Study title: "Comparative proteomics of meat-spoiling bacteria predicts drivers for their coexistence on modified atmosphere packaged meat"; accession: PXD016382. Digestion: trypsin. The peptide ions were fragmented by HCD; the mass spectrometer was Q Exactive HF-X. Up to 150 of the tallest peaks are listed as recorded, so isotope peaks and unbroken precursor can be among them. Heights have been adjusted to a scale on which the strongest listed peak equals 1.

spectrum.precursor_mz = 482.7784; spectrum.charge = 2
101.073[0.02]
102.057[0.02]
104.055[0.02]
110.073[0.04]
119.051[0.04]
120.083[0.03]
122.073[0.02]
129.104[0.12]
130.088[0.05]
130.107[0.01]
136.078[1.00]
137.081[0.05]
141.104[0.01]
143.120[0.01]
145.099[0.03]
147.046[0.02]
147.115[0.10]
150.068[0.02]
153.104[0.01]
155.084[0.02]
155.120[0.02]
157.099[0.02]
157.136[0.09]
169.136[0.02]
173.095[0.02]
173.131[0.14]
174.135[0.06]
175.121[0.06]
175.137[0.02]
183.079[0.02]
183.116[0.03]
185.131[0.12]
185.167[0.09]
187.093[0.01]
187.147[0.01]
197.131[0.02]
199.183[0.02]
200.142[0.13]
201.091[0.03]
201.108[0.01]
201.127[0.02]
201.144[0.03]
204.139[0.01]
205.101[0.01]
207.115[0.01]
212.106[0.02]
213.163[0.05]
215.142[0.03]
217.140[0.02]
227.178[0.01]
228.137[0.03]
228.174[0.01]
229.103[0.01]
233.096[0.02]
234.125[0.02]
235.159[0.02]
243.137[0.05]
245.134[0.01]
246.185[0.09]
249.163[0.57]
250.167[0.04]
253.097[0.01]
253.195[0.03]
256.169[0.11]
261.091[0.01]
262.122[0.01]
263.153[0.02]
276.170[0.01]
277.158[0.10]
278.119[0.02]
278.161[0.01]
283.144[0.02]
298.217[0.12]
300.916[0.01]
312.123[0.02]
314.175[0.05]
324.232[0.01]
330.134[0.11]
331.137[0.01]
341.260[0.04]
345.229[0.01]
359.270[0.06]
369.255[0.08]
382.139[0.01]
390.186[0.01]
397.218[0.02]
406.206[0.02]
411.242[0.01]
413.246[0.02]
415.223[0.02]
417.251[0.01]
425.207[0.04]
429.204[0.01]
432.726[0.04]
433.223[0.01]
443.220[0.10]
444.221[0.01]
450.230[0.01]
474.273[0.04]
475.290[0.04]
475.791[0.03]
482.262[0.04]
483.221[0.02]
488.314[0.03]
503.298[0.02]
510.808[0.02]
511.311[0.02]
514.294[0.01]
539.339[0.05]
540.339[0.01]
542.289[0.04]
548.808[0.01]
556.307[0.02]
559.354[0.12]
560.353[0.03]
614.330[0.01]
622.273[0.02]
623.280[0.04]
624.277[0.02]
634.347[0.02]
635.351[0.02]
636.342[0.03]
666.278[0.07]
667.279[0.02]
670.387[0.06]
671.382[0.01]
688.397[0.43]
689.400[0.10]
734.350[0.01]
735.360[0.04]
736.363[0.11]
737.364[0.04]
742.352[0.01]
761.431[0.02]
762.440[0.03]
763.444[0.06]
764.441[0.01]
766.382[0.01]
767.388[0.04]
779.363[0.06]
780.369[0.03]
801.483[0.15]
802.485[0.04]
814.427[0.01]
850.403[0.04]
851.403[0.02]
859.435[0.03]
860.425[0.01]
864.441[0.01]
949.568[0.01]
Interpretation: YLEAELVK [0.99]
Matched intensity: 54%
Observed mass: 963.542 Da
Order not fixed by the main ion series: none
Peak identities: [(147.115, "y(1)"), (246.185, "y(2)"), (359.270, "y(3)"), (488.314, "y(4)"), (559.354, "y(5)"), (688.397, "y(6)"), (801.483, "y(7)"), (277.158, "b(2)"), (406.206, "b(3)"), (129.104, "y(1)-H2O"), (130.088, "y(1)-NH3"), (228.174, "y(2)-H2O"), (341.260, "y(3)-H2O"), (670.387, "y(6)-H2O"), (249.163, "a(2)"), (173.095, "int(EA-CO)"), (183.079, "int(EA-H2O)"), (185.167, "int(LV-CO)"), (201.091, "int(EA)"), (213.163, "int(LV)"), (215.142, "int(LE-CO)"), (243.137, "int(LE)"), (312.123, "int(EAE-H2O)"), (314.175, "int(LEA)"), (330.134, "int(EAE)"), (413.246, "int(AELV)"), (443.220, "int(LEAE)"), (102.057, "Imm-E"), (136.078, "Imm-Y"), (130.107, "y(1)-H2O+i"), (137.081, "Imm-Y+i"), (250.167, "a(2)+i"), (278.161, "b(2)+i"), (331.137, "int(EAE)+i"), (444.221, "int(LEAE)+i"), (560.353, "y(5)+i"), (689.400, "y(6)+i"), (802.485, "y(7)+i")]